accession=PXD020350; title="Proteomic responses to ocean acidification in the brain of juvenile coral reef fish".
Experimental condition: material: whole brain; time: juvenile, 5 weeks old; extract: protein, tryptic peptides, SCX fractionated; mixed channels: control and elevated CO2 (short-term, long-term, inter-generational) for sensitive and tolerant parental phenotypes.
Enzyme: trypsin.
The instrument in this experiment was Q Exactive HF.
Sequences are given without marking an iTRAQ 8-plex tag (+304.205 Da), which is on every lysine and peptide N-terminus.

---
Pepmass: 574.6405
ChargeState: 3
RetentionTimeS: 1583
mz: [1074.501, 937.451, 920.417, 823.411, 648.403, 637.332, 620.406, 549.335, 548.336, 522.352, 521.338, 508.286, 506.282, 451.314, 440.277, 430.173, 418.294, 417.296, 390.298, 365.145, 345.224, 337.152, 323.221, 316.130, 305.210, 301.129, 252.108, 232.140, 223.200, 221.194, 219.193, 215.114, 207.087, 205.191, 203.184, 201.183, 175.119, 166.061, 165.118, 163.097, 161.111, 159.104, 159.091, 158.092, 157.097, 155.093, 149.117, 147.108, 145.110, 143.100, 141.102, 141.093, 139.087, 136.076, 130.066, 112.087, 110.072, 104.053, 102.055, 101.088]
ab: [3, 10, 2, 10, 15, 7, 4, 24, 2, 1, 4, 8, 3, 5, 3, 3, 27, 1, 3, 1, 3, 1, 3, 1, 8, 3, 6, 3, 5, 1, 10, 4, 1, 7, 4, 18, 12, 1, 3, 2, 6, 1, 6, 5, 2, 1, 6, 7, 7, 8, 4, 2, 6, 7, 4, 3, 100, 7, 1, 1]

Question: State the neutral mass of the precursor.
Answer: From (m/z − 1.00728) × 3 we get 1720.900 Da.

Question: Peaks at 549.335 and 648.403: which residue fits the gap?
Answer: The gap is 99.068, which matches valine (V), residue mass 99.068.

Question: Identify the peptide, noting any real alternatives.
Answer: LMVHNWEYLGR (0.99)

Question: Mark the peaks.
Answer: 110.072 imm H, 418.294 b1+, 549.335 b2+, 648.403 b3+, 175.119 y1+, 823.411 y6+, 937.451 y7+, 305.210 tag ion, 508.286 y4+, 104.053 imm M, 637.332 y5+, 136.076 imm Y, 252.108 internal HN, 159.091 imm W, 158.092 y1-NH3+, 215.114 y2-NH3+, 620.406 a3+, 521.338 a2+, 430.173 internal NWE, 232.140 y2+, 112.087 imm R-NH3, 1074.501 y8+, 301.129 internal NW, 390.298 a1+, 345.224 y3+, 920.417 y7-NH3+, 316.130 internal WE, 102.055 imm E

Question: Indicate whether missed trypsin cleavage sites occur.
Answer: There are none.

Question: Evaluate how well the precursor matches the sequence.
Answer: The m/z should be 574.6415 in theory, so the error is -1.7 ppm.

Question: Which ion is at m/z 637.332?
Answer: You are looking at y5+ at m/z 637.332, which corresponds to the last 5 residues (EYLGR), charge 1+.